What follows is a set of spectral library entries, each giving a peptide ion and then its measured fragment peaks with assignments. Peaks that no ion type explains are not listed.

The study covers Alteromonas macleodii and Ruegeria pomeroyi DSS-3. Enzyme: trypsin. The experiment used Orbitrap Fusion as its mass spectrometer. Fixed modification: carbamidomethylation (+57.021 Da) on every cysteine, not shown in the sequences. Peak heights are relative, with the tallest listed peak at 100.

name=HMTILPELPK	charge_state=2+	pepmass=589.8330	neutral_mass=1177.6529
#mz	abundance %	Ion
226.15	22	y2-H2O
241.11	16	a2
244.17	100	y2
269.11	72	b2
357.25	12	y3
370.15	13	b3
483.24	12	b4
583.35	33	y5
596.32	34	b5
822.41	21	b7
910.56	26	y8
Posterior probability: 99%

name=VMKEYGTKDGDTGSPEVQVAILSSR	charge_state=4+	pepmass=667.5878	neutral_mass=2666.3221
#mz	abundance %	Ion
158.09	7	y1-NH3
175.12	25	y1
203.12	16	a2
245.13	9	y2-NH3
262.15	10	y2
326.17	12	internal PEV
332.16	8	y3-NH3
349.18	37	y3
428.26	7	y8-H2O^2
454.23	8	internal PEVQ
462.27	55	y4
488.26	11	b4
575.35	57	y5
646.39	100	y6
651.32	9	b5
726.33	16	b14-H2O^2
735.33	19	b14^2
745.46	55	y7
839.37	8	b16-H2O^2
848.38	43	b16^2
856.49	10	y8-NH3
873.52	24	y8
897.92	11	b17^2
961.95	10	b18^2
1469.66	14	b14
Posterior probability: 99%

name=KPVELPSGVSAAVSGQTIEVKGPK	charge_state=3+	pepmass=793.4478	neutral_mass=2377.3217
#mz	abundance %	Ion
169.13	15	internal PV-CO
187.11	11	internal VS
197.13	14	internal PV
215.14	11	internal TI
226.15	12	b2
230.11	19	internal QT
244.17	22	y2
301.19	36	y3
326.17	21	internal PVE
341.18	14	internal PSGV
429.28	25	y4
454.27	23	b4
488.78	23	b10-H2O^2
497.78	31	b10^2
524.30	35	b11-H2O^2
528.35	20	y5
533.30	23	b11^2
567.35	33	b5
568.82	24	b12^2
572.32	25	y11^2
657.40	24	y6
770.49	24	y7
808.46	25	b8
871.53	38	y8
906.50	16	y19^2
907.52	28	b9
999.57	15	y9
1056.60	60	y10
1065.60	22	b11
1136.64	51	b12
1143.64	100	y11
1235.70	14	b13
1242.71	29	y12
1313.74	13	y13
Posterior probability: 99%

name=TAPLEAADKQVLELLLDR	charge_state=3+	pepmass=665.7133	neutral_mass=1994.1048
#mz	abundance %	Ion
155.08	13	b2-H2O
173.09	18	b2
175.12	100	y1
242.15	16	a3
290.14	13	y2
340.19	28	internal PLE
403.23	18	y3
516.31	29	y4
629.40	50	y5
636.35	22	b7-H2O
742.42	21	y13^2
806.94	19	y14^2
871.52	53	y7
880.44	21	b9-NH3
970.58	19	y8
1098.64	55	y9
Posterior probability: 90%